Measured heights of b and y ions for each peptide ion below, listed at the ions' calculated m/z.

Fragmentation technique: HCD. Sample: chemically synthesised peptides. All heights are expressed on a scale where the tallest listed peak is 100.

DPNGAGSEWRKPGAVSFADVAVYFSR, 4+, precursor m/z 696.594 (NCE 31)
175.1190 10 y1+
213.0870 9 b2+
262.1510 9 y2+
286.6450 5 y4++
327.1299 3 b3+
336.1792 5 y5++
371.6978 1 y6++
384.1514 6 b4+
409.2194 36 y3+
455.1885 9 b5+
512.2100 3 b6+
572.2827 100 y4+
609.9639 9 b18+++
648.3063 23 b19+++
648.3100 23 b12++
671.3511 67 y5+
681.3290 3 b20+++
712.3393 2 b14++
716.3670 3 y13++
742.3882 70 y6+
744.8777 7 y14++
761.8735 3 b15++
805.3895 5 b16++
819.7485 3 y23+++
841.4567 11 y7+
878.9237 4 b17++
914.4423 22 b18++
956.4836 16 y8+
971.9557 57 b19++
1021.4899 9 b20++
1027.5208 6 y9+
1057.0085 12 b21++
1106.5427 5 b22++

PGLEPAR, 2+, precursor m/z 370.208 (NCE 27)
155.0815 32 b2+
175.1190 19 y1+
268.1656 16 b3+
343.2088 40 y3+
397.2082 15 b4+
472.2514 23 y4+
585.3355 24 y5+
642.3569 100 y6+

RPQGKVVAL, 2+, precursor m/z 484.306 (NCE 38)
132.1019 74 y1+
203.1390 77 y2+
254.1611 23 b2+
284.1717 8 b5++
333.7059 62 b6++
382.2197 6 b3+
383.2401 21 b7++
418.7587 10 b8++
439.2412 20 b4+
567.3362 100 b5+
666.4045 87 b6+
765.4730 27 b7+

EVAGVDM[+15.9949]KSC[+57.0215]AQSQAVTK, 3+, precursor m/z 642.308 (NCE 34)
147.1128 65 y1+
229.1183 54 b2+
248.1605 95 y2+
347.2289 35 y3+
418.2660 29 y4+
604.3086 32 y11++
633.3566 56 y6+
677.8263 40 y12++
735.3398 79 y13++
761.4152 33 y7+
813.3847 37 y15++
832.4523 39 y8+
848.9033 60 y16++
992.4830 34 y9+
1079.5150 100 y10+
1207.6100 26 y11+

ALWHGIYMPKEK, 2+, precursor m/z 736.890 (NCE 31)
147.1128 15 y1+
185.1284 8 b2+
276.1554 27 y2+
371.2078 6 b3+
404.2504 8 y3+
486.7416 1 b8++
501.3031 92 y4+
508.2667 27 b4+
551.7893 99 y9++
565.2881 27 b5+
599.3155 1 b10++
632.3436 20 y5+
644.8290 44 y10++
663.8368 15 b11++
678.3722 26 b6+
701.3710 9 y11++
795.4069 31 y6+
841.4355 32 b7+
908.4910 13 y7+
965.5125 100 y8+
972.4760 41 b8+
1069.5288 1 b9+
1102.5714 41 y9+
1197.6238 6 b10+
1288.6506 8 y10+
1326.6664 3 b11+

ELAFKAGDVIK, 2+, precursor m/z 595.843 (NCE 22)
147.1128 67 y1+
243.1339 41 b2+
260.1969 8 y2+
314.1711 37 b3+
359.2653 46 y3+
439.2607 15 y8++
461.2395 14 b4+
474.7793 100 y9++
531.3137 87 y5+
531.3213 87 y10++
602.3508 66 y6+
730.4457 48 y7+
832.4199 50 b8+
877.5142 45 y8+
931.4883 11 b9+
948.5513 62 y9+
1044.5724 43 b10+